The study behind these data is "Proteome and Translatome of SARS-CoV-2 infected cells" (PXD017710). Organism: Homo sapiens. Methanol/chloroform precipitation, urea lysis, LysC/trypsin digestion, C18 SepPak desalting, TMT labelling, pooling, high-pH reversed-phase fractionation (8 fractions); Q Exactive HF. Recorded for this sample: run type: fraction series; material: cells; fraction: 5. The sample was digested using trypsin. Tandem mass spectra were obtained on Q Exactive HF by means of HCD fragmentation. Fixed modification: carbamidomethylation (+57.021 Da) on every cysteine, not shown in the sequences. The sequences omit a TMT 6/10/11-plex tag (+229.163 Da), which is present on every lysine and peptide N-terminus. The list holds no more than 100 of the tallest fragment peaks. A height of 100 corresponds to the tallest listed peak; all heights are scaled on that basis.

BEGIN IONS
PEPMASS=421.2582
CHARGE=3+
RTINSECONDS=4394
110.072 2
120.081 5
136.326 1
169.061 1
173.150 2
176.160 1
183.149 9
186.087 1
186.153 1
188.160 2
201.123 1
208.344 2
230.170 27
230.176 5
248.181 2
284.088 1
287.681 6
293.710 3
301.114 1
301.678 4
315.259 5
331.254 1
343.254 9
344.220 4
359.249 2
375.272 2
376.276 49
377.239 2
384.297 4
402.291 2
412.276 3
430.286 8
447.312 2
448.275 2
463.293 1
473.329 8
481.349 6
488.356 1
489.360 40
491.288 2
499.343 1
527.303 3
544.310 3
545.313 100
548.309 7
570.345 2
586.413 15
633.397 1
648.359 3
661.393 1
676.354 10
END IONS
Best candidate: LSDMPLK [firm]
Monoisotopic mass: 1260.7517 Da
Precursor error: +0.8 ppm
Explained intensity: 74%
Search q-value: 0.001
Source protein: UDP-glucose:glycoprotein glucosyltransferase 1 (UGGT1, Q9NYU2)
Precursor neutral mass: 1260.753 Da
Residues the ladder does not order: none
Explained peaks:
230.170 → tag ion
293.710 → y3++
315.259 → a1
343.254 → b1
359.249 → y1-NH3
376.276 → y1
402.291 → a2
412.276 → b2-H2O
430.286 → b2
489.360 → y2
527.303 → b3-H2O
545.313 → b3
586.413 → y3
648.359 → a4
676.354 → b4